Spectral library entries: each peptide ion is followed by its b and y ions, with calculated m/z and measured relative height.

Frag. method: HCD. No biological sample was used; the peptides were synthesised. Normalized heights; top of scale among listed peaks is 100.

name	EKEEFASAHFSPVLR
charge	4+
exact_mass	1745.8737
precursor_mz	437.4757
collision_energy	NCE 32
n|m/z|INTENSITY|Annotation
1|175.119|40|y1
2|242.666|12|y4++
3|258.145|14|b2
4|288.203|52|y2
5|332.153|1|b5++
6|387.271|17|y3
7|428.245|80|y7++
8|463.764|15|y8++
9|484.324|49|y4
10|507.280|39|y9++
11|515.235|4|b9++
12|516.230|11|b4
13|542.799|45|y10++
14|571.356|76|y5
15|616.333|4|y11++
16|632.286|2|b11++
17|663.298|2|b5
18|718.425|100|y6
19|809.423|3|y14++
20|855.484|12|y7
21|926.521|2|y8

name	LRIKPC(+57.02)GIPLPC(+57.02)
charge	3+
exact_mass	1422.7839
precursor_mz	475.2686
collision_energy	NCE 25
n|m/z|INTENSITY|Annotation
1|179.048|18|y1
2|270.192|2|b2
3|276.101|100|y2
4|383.277|2|b3
5|413.242|1|b7++
6|469.784|26|b8++
7|511.371|2|b4
8|518.310|36|b9++
9|574.852|79|b10++
10|656.344|1|y6
11|938.560|6|b8
12|1035.613|5|b9

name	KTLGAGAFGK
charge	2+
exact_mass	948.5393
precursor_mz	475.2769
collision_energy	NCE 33
n|m/z|INTENSITY|Annotation
1|147.113|37|y1
2|204.134|72|y2
3|230.150|17|b2
4|240.134|1|y5++
5|300.179|1|b7++
6|343.234|4|b3
7|351.203|90|y3
8|360.706|1|y8++
9|373.713|1|b8++
10|402.224|1|b9++
11|422.240|20|y4
12|479.261|42|y5
13|528.314|5|b6
14|550.298|25|y6
15|599.351|15|b7
16|607.320|100|y7
17|720.404|94|y8
18|746.420|5|b8
19|803.441|15|b9
20|821.452|83|y9

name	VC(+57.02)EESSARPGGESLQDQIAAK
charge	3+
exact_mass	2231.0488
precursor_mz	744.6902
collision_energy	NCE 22
n|m/z|INTENSITY|Annotation
1|147.113|2|y1
2|218.150|2|y2
3|260.106|53|b2
4|289.187|3|y3
5|387.211|1|y7++
6|389.149|12|b3
7|460.201|7|b8++
8|518.192|8|b4
9|530.330|3|y5
10|630.270|4|b12++
11|645.357|3|y6
12|657.338|10|y13++
13|730.328|4|b14++
14|735.389|9|y14++
15|770.908|8|y15++
16|773.415|5|y7
17|814.424|16|y16++
18|857.940|29|y17++
19|919.394|5|b8
20|922.461|33|y18++
21|986.982|100|y19++
22|1007.960|4|b19++
23|1016.447|3|b9
24|1066.997|10|y20++
25|1313.670|3|y13

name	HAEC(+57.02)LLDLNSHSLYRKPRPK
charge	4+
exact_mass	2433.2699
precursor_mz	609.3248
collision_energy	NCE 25
n|m/z|INTENSITY|Annotation
1|147.113|17|y1
2|209.103|17|b2
3|306.134|20|b5++
4|362.676|27|b6++
5|420.189|18|b7++
6|498.177|23|b4
7|532.642|100|y13+++
8|570.985|20|y14+++
9|603.962|48|b15+++
10|611.261|63|b5
11|641.381|36|y10++
12|684.897|36|y11++
13|699.718|13|y17+++
14|724.345|17|b6
15|741.918|54|y12++
16|742.732|27|y18+++
17|766.411|28|y19+++
18|798.460|27|y13++
19|839.372|56|b7
20|855.974|84|y14++

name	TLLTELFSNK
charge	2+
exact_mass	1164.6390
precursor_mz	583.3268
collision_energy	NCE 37
n|m/z|INTENSITY|Annotation
1|147.113|16|y1
2|215.139|100|b2
3|261.156|26|y2
4|328.223|6|b3
5|348.188|46|y3
6|429.271|5|b4
7|495.256|35|y4
8|608.340|23|y5
9|737.383|23|y6
10|838.430|38|y7
11|951.515|40|y8

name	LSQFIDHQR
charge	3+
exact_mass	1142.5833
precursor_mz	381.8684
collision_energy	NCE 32
n|m/z|INTENSITY|Annotation
1|175.119|37|y1
2|201.123|9|b2
3|220.622|13|y3++
4|278.135|9|y4++
5|303.178|24|y2
6|334.677|9|y5++
7|408.212|14|y6++
8|440.236|100|y3
9|485.243|2|b8++
10|515.757|4|y8++
11|555.263|78|y4
12|668.347|53|y5
13|815.416|62|y6

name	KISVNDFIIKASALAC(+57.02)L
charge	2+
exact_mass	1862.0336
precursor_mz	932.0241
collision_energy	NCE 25
n|m/z|INTENSITY|Annotation
1|242.186|10|b2
2|292.133|46|y2
3|363.170|21|y3
4|428.287|12|b4
5|476.254|11|y4
6|542.330|14|b5
7|634.323|9|y6
8|657.357|25|b6
9|705.360|12|y7
10|750.943|30|b14++
11|786.461|73|b15++
12|811.435|21|y15++
13|833.455|32|y8
14|866.477|100|b16++
15|917.509|29|b8
16|946.539|30|y9
17|1030.593|46|b9
18|1059.623|11|y10
19|1206.692|12|y11

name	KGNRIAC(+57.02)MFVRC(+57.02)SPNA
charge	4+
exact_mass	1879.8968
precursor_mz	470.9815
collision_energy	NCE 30
n|m/z|INTENSITY|Annotation
1|186.124|1|b2
2|204.098|2|y2
3|301.151|1|y3
4|320.698|2|b6++
5|400.713|18|b7++
6|445.238|5|b11+++
7|466.234|21|b8++
8|498.581|13|b12+++
9|527.592|100|b13+++
10|527.920|92|y13+++
11|539.768|8|b9++
12|559.943|2|b14+++
13|589.302|4|b10++
14|597.957|10|b15+++
15|667.353|2|b11++
16|713.325|3|y12++
17|747.368|2|b12++
18|790.884|7|b13++
19|791.376|6|y13++

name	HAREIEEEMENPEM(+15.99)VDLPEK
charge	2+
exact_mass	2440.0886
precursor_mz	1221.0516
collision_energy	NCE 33
n|m/z|INTENSITY|Annotation
1|147.113|6|y1
2|276.155|5|y2
3|373.208|100|y3
4|486.292|55|y4
5|601.319|17|y5
6|684.796|13|b11++
7|700.388|7|y6
8|736.374|7|b6
9|788.847|4|y13++
10|797.844|6|b13++
11|978.409|17|b16++
12|994.459|12|b8
13|1073.518|6|y9
14|1125.499|6|b9
15|1254.542|17|b10
16|1368.585|34|b11

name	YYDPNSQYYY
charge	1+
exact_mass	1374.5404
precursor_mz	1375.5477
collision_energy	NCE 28
n|m/z|INTENSITY|Annotation
1|327.134|17|b2
2|345.145|4|y2
3|442.161|25|b3
4|508.208|4|y3
5|539.214|4|b4
6|636.266|5|y4
7|653.257|11|b5
8|740.289|22|b6
9|868.347|100|b7
10|934.394|70|y7
11|1031.411|90|b8
12|1049.421|9|y8
13|1194.474|34|b9